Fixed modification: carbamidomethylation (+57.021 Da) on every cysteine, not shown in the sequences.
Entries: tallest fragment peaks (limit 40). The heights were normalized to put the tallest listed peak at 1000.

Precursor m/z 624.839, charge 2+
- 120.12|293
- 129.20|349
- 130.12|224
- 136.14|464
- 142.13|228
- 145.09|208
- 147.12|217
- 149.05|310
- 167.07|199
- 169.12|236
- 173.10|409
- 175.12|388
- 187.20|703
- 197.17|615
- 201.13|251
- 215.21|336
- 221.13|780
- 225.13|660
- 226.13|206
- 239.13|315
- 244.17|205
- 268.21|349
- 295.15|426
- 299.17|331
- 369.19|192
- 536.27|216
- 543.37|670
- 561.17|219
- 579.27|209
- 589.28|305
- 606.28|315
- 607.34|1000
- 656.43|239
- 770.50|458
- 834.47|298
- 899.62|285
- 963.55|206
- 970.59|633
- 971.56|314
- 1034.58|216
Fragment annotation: 175.12 is y1, 536.27 is y4, 607.34 is y5, 834.47 is y7, 963.55 is y8, 1034.58 is y9, 215.21 is b2, 197.17 is b2-H2O, 268.21 is b3-H2O, 187.20 is a2
Peptide candidates:
  LTAENIAM[Oxidation]LTR - 99%
Modified residues: oxidation on M8
Chemical formula: C52H93N15O18S
Share of listed intensity explained: 30%
Cleavages seen: 6 of 10
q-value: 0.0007
Source protein: EF-hand domain-containing protein (Tb11.02.4320, Q385C3)
Location: 280-290
Organism: Trypanosoma brucei
Observed mass: 1247.663 Da
Order not fixed by the main ion series: L1-T2, N5-I6, M8-T10

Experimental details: Material from Trypanosoma brucei was analysed. Digestion protease: trypsin. Acquisition details: instrument Orbitrap Fusion Lumos, fragmentation HCD. Low-resolution MS/MS; allow 0.5 m/z on fragment masses.